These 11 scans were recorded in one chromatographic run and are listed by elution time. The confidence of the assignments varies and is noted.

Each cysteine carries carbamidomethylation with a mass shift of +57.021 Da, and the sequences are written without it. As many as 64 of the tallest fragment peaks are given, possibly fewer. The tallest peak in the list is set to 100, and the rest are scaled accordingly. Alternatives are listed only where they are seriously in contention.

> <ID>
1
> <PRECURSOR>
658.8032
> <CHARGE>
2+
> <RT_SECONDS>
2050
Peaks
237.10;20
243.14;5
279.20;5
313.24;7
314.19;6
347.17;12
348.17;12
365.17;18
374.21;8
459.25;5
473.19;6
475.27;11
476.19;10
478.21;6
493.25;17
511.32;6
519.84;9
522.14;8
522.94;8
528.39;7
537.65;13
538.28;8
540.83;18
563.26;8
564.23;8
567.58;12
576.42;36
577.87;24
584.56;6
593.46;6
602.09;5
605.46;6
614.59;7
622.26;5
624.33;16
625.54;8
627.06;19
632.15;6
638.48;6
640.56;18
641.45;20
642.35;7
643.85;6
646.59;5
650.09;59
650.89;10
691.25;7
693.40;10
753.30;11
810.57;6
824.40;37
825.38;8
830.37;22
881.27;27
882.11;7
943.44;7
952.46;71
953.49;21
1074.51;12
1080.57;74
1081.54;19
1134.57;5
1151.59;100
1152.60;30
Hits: {"LEMIHEAQQAM[+15.9949]": "99%"}
Fragment assignments: y2 237.10; b2 243.14; y3-H2O 347.17; y3 365.17; b3 374.21; a4 459.25; y4-H2O 475.27; y4 493.25; b9²⁺ 540.83; y5 564.23; b10²⁺ 576.42; b5 624.33; prec-H2O²⁺ 650.09; y6 693.40; b6 753.30; b7 824.40; b7 M+1 825.38; y7 830.37; y8 943.44; b8 952.46; b8 M+1 953.49; y9 1074.51; b9 1080.57; b9 M+1 1081.54; b10-NH3 1134.57; b10 1151.59; b10 M+1 1152.60

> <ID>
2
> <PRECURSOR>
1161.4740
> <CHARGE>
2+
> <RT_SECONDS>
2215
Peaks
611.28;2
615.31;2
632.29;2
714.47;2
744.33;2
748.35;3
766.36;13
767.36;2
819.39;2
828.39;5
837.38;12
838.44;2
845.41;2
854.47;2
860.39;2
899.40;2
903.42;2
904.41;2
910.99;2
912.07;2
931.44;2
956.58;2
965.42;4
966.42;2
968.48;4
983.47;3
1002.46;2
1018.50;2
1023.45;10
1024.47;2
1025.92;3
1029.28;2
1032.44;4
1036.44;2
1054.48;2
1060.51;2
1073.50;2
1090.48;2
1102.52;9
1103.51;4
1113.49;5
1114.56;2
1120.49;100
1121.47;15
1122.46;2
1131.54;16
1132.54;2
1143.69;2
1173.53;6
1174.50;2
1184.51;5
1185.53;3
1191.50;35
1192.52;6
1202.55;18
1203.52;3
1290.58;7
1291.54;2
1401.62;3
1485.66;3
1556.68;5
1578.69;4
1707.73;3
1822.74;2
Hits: {"AAEDIDECQVAPGEAPTCDHH": "99%"}
Fragment assignments: b6 615.31; b7 744.33; y6-H2O 748.35; y6 766.36; y6 M+1 767.36; y7-H2O 819.39; y7 837.38; y7 M+1 838.44; b8 904.41; y16²⁺ 912.07; y8 966.42; y17²⁺ 968.48; y9 1023.45; y9 M+1 1024.47; y18²⁺ 1025.92; b9 1032.44; y10-H2O 1102.52; b10-H2O 1113.49; y10 1120.49; y10 M+1 1121.47; b10 1131.54; b10 M+1 1132.54; y11-H2O 1173.53; b11-H2O 1184.51; y11 1191.50; y11 M+1 1192.52; b11 1202.55; b11 M+1 1203.52; y12 1290.58; y12 M+1 1291.54; y13-NH3 1401.62; b14 1485.66; b15 1556.68; y14 1578.69; y15 1707.73

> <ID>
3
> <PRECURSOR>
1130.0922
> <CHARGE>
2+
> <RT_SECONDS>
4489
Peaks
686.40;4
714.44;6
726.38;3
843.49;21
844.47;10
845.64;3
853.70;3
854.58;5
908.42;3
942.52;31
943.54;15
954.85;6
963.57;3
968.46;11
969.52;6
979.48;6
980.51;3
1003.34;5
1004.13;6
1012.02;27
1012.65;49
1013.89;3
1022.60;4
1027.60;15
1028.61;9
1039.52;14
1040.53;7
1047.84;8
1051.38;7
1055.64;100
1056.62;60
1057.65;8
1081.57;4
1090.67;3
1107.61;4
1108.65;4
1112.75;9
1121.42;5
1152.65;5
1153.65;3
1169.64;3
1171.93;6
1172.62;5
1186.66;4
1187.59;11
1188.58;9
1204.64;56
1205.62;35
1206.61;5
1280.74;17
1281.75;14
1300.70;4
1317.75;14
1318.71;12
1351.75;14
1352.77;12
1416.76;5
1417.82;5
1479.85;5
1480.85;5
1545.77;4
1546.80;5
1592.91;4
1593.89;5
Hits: {"SAGATRAVEVLPKAGALNSNDAF": "99%"}
Fragment assignments: a8 686.40; b8 714.44; b9 843.49; b9 M+1 844.47; y9 908.42; b10 942.52; b10 M+1 943.54; y10 979.48; y10 M+1 980.51; b21²⁺ 1012.02; y20²⁺ 1022.60; a11 1027.60; b22²⁺ 1047.84; b11 1055.64; b11 M+1 1056.62; y11 1107.61; b12 1152.65; b12 M+1 1153.65; y12-H2O 1186.66; y12-NH3 1187.59; y12-NH3 M+1 1188.58; y12 1204.64; y12 M+1 1205.62; b13 1280.74; b13 M+1 1281.75; y13-NH3 1300.70; y13 1317.75; y13 M+1 1318.71; b14 1351.75; b14 M+1 1352.77; y14 1416.76; y14 M+1 1417.82; b16 1479.85; b16 M+1 1480.85; y15 1545.77; y15 M+1 1546.80; b17 1592.91; b17 M+1 1593.89

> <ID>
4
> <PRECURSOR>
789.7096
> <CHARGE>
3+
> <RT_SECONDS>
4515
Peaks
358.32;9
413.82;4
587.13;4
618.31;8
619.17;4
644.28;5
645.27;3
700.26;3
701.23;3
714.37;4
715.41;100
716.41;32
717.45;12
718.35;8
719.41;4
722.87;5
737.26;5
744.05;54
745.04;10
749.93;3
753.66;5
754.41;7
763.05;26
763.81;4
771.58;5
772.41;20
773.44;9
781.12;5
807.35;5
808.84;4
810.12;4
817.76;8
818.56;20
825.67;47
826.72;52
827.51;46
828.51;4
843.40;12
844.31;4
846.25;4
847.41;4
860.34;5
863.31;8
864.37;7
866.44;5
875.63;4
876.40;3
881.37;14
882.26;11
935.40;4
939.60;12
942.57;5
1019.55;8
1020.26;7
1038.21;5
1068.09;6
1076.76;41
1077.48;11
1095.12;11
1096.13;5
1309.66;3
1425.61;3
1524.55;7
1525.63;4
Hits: {"SQNCDIYPGKDFVQPPTKIC": "99%"}
Fragment assignments: y6²⁺ 358.32; b5-H2O 587.13; y5 618.31; y5 M+1 619.17; b6-H2O 700.26; b6-NH3 701.23; y6 715.41; y6 M+1 716.41; y13²⁺ 744.05; b13²⁺ 763.05; y14²⁺ 825.67; b14²⁺ 826.72; y7 843.40; y7 M+1 844.31; b7-H2O 863.31; b15-H2O²⁺ 866.44; b15²⁺ 875.63; b7 881.37; y16²⁺ 939.60; y8 942.57; y17²⁺ 1019.55; y18²⁺ 1076.76; b19²⁺ 1095.12; b12 1425.61; b13 1524.55; b13 M+1 1525.63

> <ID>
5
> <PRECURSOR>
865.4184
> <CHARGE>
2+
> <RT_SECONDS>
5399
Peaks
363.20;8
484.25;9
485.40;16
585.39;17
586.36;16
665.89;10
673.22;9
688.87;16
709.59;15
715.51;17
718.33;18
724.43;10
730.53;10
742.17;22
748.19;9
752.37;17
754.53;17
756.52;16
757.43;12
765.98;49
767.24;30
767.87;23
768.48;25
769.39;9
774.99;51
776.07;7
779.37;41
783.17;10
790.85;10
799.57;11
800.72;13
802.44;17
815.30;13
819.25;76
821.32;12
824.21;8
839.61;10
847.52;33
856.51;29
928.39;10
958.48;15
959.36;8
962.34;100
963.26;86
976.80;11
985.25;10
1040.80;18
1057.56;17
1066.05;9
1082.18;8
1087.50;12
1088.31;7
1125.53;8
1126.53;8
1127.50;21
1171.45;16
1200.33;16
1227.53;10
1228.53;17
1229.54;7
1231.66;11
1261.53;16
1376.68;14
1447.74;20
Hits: {"ISDLTLEREGFN[+0.9840]ATY": "99%"}
Fragment assignments: y6 673.22; b7-H2O 754.53; b14²⁺ 774.99; y7 802.44; prec-H2O²⁺ 856.51; b8 928.39; y8 958.48; y8 M+1 959.36; b9 1057.56; y9 1087.50; y9 M+1 1088.31; y10 1200.33; b11 1261.53; b12 1376.68; b13 1447.74

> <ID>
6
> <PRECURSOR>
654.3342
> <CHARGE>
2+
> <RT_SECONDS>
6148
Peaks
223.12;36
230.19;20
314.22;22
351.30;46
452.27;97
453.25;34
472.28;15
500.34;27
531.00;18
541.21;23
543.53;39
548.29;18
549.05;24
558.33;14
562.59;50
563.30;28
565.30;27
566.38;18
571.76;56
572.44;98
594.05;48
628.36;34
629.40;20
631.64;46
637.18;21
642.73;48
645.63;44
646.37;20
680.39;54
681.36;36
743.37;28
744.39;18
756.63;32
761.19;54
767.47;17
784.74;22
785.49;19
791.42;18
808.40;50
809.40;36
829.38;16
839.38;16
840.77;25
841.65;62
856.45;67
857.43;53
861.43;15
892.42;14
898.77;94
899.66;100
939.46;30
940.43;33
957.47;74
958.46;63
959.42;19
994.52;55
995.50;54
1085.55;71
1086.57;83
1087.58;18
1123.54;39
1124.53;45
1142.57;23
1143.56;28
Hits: {"LAEWQN[+0.9840]ITKGF": "98%"}
Fragment assignments: y2 223.12; b3 314.22; y3 351.30; y4 452.27; y4 M+1 453.25; a4 472.28; b4 500.34; y5-NH3 548.29; y9²⁺ 562.59; y5 565.30; b5 628.36; prec-H2O²⁺ 645.63; y6 680.39; b6 743.37; y7-NH3 791.42; y7 808.40; b7-NH3 839.38; b7 856.45; b8-H2O 939.46; b8 957.47; y8 994.52; b9 1085.55; y9 1123.54; b10 1142.57

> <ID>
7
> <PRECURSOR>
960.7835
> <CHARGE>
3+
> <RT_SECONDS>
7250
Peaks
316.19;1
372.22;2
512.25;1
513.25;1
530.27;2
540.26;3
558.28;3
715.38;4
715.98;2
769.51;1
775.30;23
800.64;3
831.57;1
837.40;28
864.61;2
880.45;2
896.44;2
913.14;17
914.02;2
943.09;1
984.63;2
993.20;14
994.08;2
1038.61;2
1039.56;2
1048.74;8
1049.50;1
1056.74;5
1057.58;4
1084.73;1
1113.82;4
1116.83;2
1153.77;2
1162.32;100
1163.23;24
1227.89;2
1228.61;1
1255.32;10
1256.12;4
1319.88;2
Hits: {"ELEWPIQCPGAGLPVCTPEKDFAEH": "90%"}
Fragment assignments: b4-H2O 540.26; b4 558.28; y12²⁺ 715.38; b14²⁺ or y21³⁺ 775.30; y14²⁺ 800.64; y22³⁺ 837.40; b7 896.44; y17²⁺ 913.14; y18²⁺ 993.20; y20²⁺ 1113.82; y21²⁺ 1162.32; y22²⁺ 1255.32; y23²⁺ 1319.88

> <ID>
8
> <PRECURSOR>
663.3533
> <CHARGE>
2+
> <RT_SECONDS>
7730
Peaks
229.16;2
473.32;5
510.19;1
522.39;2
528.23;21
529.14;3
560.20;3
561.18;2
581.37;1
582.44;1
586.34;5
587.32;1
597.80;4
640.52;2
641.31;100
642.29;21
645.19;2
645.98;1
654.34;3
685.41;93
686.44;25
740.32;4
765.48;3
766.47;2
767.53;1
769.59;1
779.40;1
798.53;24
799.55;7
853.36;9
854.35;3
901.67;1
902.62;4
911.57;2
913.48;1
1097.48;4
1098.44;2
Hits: {"LYPVLVIDSSGY": "90%"}
Fragment assignments: b4 473.32; y5 528.23; y5 M+1 529.14; b5 586.34; b5 M+1 587.32; y6 641.31; y6 M+1 642.29; prec-H2O²⁺ 654.34; b6 685.41; b6 M+1 686.44; y7 740.32; b7 798.53; b7 M+1 799.55; y8 853.36; y8 M+1 854.35

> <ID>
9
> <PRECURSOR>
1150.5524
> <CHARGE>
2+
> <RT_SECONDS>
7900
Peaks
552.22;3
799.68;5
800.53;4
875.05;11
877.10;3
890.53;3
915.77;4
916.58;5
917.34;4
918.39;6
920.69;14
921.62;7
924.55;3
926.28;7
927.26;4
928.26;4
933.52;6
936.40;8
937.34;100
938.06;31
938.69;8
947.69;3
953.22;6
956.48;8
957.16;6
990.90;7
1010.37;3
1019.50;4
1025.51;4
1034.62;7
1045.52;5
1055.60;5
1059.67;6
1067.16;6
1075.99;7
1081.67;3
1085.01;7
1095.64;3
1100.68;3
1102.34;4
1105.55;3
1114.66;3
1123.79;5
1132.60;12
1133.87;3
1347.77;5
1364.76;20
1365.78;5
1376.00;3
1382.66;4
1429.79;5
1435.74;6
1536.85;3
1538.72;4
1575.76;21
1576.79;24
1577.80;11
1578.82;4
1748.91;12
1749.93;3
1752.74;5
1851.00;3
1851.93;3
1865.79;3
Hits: {"SGEDYPDTAPVIHGVDVIN[+0.9840]STL": "98%"}
Fragment assignments: b5 552.22; y17²⁺ 875.05; b9 936.40; y18²⁺ 956.48; y10 1055.60; b11 1132.60; y13-NH3 1347.77; y13 1364.76; y13 M+1 1365.78; b13 1382.66; y14 1435.74; y15 1536.85; b15 1538.72; y17 1748.91; y17 M+1 1749.93; b17 1752.74; b18 1865.79

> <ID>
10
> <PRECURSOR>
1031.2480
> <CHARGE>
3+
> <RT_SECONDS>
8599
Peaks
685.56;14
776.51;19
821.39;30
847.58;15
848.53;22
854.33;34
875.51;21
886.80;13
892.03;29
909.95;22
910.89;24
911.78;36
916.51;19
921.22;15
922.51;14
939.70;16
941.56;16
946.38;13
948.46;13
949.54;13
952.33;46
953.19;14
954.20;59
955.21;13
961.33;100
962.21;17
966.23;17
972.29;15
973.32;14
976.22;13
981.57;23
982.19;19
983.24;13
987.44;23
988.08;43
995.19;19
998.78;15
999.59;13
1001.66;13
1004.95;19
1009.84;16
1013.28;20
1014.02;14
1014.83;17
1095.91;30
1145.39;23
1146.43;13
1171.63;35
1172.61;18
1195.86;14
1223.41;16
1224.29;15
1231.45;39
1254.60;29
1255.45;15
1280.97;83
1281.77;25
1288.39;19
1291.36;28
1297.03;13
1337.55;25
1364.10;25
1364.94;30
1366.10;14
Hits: {"RTTVEIKIIEGEPNLKVPGN[+0.9840]VTAVLGETL": "80%", "RTTVEIKIIEGEPN[+0.9840]LKVPGNVTAVLGETL": "10%"}
Same sequence; the site is what is uncertain.
Fragment assignments for the leading candidate: b12²⁺ 685.56; b23³⁺ 821.39; b15²⁺ 847.58; b24³⁺ 854.33; b16²⁺ 911.78; b8 941.56; b17-H2O²⁺ 952.33; b27³⁺ 954.20; b17²⁺ 961.33; b18²⁺ 1009.84; b20²⁺ 1095.91; b21²⁺ 1145.39; y12 1171.63; y12 M+1 1172.61; b22²⁺ 1195.86; b23²⁺ 1231.45; b24²⁺ 1280.97; b25²⁺ 1337.55

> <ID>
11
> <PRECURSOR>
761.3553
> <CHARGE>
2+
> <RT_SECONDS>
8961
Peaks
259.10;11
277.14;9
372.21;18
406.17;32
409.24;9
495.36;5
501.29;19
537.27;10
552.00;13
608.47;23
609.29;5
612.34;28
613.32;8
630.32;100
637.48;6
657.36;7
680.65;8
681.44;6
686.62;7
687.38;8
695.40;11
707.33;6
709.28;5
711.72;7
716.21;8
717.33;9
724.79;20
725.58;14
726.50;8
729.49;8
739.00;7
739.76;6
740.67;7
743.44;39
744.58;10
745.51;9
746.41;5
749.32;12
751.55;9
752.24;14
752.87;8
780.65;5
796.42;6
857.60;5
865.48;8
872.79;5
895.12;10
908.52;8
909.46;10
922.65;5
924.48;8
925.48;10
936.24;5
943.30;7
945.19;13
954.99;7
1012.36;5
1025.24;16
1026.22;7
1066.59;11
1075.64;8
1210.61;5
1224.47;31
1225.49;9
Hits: {"IAIPDFGTGAMENW": "75%", "another sequence or form": "25%"}
Fragment assignments: b6 657.36; y6 707.33; prec-H2O²⁺ 752.24; y8 865.48; b10-H2O 925.48; b10 943.30; y9 1012.36; y11 1224.47; y11 M+1 1225.49

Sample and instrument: The sample under study is from Homo sapiens. Experimental condition: method: Orbitrap Fusion Lumos, chymotrypsin digest, CID. Digestion: chymotrypsin. Fragment ions were generated by CID. MS2 resolution: low (0.5 m/z tolerance).